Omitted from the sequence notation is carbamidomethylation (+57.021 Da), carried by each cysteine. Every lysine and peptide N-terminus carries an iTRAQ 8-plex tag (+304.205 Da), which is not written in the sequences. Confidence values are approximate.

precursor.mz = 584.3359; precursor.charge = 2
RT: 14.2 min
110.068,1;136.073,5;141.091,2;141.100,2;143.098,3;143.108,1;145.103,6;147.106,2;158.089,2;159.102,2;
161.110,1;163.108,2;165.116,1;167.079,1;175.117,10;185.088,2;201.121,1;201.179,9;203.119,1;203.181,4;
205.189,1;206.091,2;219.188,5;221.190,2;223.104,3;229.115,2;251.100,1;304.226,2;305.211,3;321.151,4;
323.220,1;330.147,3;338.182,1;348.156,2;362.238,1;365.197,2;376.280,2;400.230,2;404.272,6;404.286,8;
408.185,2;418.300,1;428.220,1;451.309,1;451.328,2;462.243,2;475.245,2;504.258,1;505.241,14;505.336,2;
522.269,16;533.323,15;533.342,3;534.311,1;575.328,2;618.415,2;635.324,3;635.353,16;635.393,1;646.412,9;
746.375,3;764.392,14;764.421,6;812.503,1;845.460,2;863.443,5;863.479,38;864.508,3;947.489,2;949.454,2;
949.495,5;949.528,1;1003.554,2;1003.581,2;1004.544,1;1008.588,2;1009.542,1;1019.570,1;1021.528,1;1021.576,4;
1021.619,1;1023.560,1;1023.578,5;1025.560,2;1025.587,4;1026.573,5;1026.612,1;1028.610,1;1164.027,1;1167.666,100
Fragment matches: 136.07 [imm Y] | 158.09 [y1-NH3] | 175.12 [y1] | 305.21 [whole tag] | 321.15 [y2-NH3] | 330.15 [int PSY-H2O] | 338.18 [y2] | 348.16 [int PSY] | 376.28 [a1] | 404.29 [b1] | 408.19 [y3-NH3] | 504.26 [y4-H2O] | 505.24 [y4-NH3] | 505.34 [a2] | 522.27 [y4] | 533.32 [b2] | 575.33 [precursor-H2O²⁺] | 618.42 [a3] | 635.35 [y5] | 646.41 [b3] | 746.38 [y6-H2O] | 764.39 [y6] | 1167.67 [precursor]
Candidate: VEIPSYR (fairly high, 95%)
Molecular formula: C46[13C]7H86N13[15N]O15 | Calculated mass: 1166.6602 Da | Bonds covered: 5 of 6 | Protein match: E1 ubiquitin-activating enzyme (Ahy_A07g032472, A0A445C6Y4) | Location: 1153-1159 | Observed mass: 1166.657 Da

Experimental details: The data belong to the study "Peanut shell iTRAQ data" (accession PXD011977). The sample derives from Arachis hypogaea. Experimental condition: run type: fraction series; material: shell; extract: high-pH reversed-phase peptide fraction; itraq channels: mixed treatment conditions. Proteins were proteolysed with trypsin. Note that the instrument was TripleTOF 5600.